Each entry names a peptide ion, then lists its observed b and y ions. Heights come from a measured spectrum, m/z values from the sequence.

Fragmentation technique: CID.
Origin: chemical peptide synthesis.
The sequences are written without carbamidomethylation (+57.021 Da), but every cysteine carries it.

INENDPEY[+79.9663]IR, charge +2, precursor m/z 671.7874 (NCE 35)
> 228.134;7 <b2>
> 288.203;12 <y2>
> 357.177;7 <b3>
> 379.168;4 <y5^2+>
> 436.681;2 <y6^2+>
> 471.220;7 <b4>
> 531.233;10 <y3>
> 558.224;9 <y8^2+>
> 586.247;38 <b5>
> 615.245;22 <y9^2+>
> 660.275;3 <y4>
> 757.328;100 <y5>
> 812.342;3 <b7>
> 872.355;29 <y6>
> 986.398;24 <y7>
> 1055.372;5 <b8>
> 1115.441;14 <y8>
> 1168.456;5 <b9>
> 1229.483;1 <y9>

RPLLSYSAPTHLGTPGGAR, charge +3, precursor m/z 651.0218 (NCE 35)
> 254.161;1 <b2>
> 308.164;3 <y7^2+>
> 364.706;1 <y8^2+>
> 365.716;1 <b6^2+>
> 367.245;1 <b3>
> 409.232;3 <b7^2+>
> 433.236;14 <y9^2+>
> 444.751;2 <b8^2+>
> 457.252;16 <y5>
> 480.329;4 <b4>
> 493.277;3 <b9^2+>
> 532.286;17 <y11^2+>
> 543.801;6 <b10^2+>
> 558.299;10 <y6>
> 567.361;6 <b5>
> 611.320;11 <y13^2+>
> 612.330;51 <b11^2+>
> 615.321;100 <y7>
> 668.872;34 <b12^2+>
> 692.852;4 <y14^2+>
> 697.383;14 <b13^2+>
> 728.405;35 <y8>
> 730.425;6 <b6>
> 736.368;2 <y15^2+>
> 747.907;16 <b14^2+>
> 792.910;5 <y16^2+>
> 796.433;4 <b15^2+>
> 817.457;8 <b7>
> 824.944;4 <b16^2+>
> 849.452;6 <y17^2+>
> 853.455;8 <b17^2+>
> 865.464;11 <y9>
> 888.494;33 <b8>
> 897.979;12 <y18^2+>
> 966.512;3 <y10>
> 985.547;2 <b9>
> 1063.564;4 <y11>
> 1086.594;17 <b10>
> 1223.653;1 <b11>

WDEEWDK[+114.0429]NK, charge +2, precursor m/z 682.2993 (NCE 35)
> 261.156;16 <y2>
> 302.114;31 <b2>
> 309.664;1 <y4^2+>
> 402.704;4 <y5^2+>
> 431.156;21 <b3>
> 503.294;61 <y3>
> 531.746;22 <y7^2+>
> 552.225;3 <b7^2+>
> 560.199;41 <b4>
> 589.260;10 <y8^2+>
> 609.247;3 <b8^2+>
> 618.321;87 <y4>
> 746.278;20 <b5>
> 804.400;100 <y5>
> 861.305;28 <b6>
> 933.442;46 <y6>
> 1062.485;67 <y7>
> 1103.443;17 <b7>
> 1177.512;18 <y8>
> 1217.486;17 <b8>

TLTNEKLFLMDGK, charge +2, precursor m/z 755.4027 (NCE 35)
> 316.187;3 <b3>
> 319.161;13 <y3>
> 355.681;2 <y6^2+>
> 400.729;2 <b7^2+>
> 412.223;2 <y7^2+>
> 430.230;2 <b4>
> 450.202;23 <y4>
> 474.263;2 <b8^2+>
> 476.270;1 <y8^2+>
> 530.805;1 <b9^2+>
> 540.792;3 <y9^2+>
> 559.272;10 <b5>
> 563.286;25 <y5>
> 596.326;2 <b10^2+>
> 597.813;12 <y10^2+>
> 648.337;100 <y11^2+>
> 653.839;3 <b11^2+>
> 682.350;9 <b12^2+>
> 687.367;7 <b6>
> 704.879;14 <y12^2+>
> 710.354;47 <y6>
> 800.451;22 <b7>
> 823.438;39 <y7>
> 947.520;15 <b8>
> 951.533;32 <y8>
> 1060.604;15 <b9>
> 1080.576;13 <y9>
> 1191.644;11 <b10>
> 1194.619;15 <y10>
> 1295.666;20 <y11>
> 1306.671;36 <b11>
> 1363.693;3 <b12>

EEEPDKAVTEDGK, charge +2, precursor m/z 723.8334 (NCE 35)
> 319.161;19 <y3>
> 448.204;12 <y4>
> 530.269;56 <y10^2+>
> 549.251;56 <y5>
> 594.791;69 <y11^2+>
> 648.320;31 <y6>
> 650.781;19 <b12^2+>
> 659.312;38 <y12^2+>
> 847.452;31 <y8>
> 898.415;19 <b8>
> 962.479;6 <y9>
> 1059.532;100 <y10>
> 1128.505;12 <b10>
> 1243.532;50 <b11>
> 1300.554;6 <b12>